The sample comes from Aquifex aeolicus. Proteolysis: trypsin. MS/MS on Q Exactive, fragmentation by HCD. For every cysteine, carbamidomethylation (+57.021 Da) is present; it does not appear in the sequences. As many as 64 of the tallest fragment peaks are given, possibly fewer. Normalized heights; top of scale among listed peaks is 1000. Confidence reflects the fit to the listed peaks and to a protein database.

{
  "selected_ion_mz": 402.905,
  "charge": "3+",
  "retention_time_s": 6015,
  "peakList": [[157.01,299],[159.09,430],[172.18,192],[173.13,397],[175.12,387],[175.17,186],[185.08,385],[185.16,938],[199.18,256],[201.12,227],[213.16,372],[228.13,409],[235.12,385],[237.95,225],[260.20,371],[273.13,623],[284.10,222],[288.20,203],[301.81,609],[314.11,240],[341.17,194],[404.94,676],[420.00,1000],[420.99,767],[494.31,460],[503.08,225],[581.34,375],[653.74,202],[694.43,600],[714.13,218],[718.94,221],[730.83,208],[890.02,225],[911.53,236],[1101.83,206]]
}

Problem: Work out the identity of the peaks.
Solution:
185.16	a2
694.43	y6
494.31	y4
159.09	W immonium
581.34	y5
213.16	b2
260.20	y2

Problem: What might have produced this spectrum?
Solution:
- VINWLSPHLK: almost certain, 99%

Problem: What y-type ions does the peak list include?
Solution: y2, y4, y5 and y6.